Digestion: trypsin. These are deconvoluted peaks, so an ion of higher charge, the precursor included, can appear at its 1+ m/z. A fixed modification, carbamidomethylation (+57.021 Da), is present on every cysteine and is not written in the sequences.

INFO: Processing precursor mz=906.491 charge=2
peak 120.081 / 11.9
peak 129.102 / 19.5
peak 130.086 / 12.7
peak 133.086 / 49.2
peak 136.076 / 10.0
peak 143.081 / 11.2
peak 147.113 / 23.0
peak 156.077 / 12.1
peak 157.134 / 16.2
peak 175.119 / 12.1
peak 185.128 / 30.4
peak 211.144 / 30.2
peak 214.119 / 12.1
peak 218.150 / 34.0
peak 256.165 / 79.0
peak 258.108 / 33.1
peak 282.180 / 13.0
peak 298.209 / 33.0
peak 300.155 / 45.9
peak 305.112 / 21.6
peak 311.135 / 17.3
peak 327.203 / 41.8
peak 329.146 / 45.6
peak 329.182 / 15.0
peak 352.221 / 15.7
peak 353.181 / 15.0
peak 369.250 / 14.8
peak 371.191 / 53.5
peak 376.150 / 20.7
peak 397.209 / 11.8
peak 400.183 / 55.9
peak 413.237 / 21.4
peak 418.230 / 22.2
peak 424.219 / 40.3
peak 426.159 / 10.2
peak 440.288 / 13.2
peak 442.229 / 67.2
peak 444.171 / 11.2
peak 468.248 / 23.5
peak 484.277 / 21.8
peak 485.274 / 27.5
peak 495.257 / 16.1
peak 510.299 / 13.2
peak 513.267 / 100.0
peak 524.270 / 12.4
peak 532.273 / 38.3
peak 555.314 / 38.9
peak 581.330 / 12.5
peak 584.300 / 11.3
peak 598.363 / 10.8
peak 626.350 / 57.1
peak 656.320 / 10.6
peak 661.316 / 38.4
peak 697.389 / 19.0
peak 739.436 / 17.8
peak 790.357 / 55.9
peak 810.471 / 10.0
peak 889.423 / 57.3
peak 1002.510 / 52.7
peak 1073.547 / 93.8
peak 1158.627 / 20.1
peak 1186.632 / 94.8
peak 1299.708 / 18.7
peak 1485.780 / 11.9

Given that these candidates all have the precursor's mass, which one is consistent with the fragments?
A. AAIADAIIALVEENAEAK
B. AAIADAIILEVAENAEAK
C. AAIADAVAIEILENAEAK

AAIADAIIALVEENAEAK, choice A. Count of matched b and y ions: 20 for A, 16 for B and 12 for C.

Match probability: 0.99
Assigned peaks:
mz,ion
513.267,b6
1186.632,y11
1073.547,y10
256.165,b3
442.229,b5
889.423,y8
626.350,b7
790.357,y7
371.191,int(AIAD)
1002.510,y9
300.155,int(IAD)
327.203,b4
424.219,b5-H2O
661.316,y6
532.273,y5
218.150,y2
258.108,int(ADA)
185.128,int(AI)
485.274,a6
147.113,y1
418.230,y4
413.237,int(DAII)
129.102,y1-H2O
1299.708,y12
739.436,b8
157.134,int(AI-CO)
495.257,b6-H2O
329.182,y3-H2O
369.250,int(AIIA)
130.086,y1-NH3
1485.780,y14
143.081,b2
444.171,int(EENA)
810.471,b9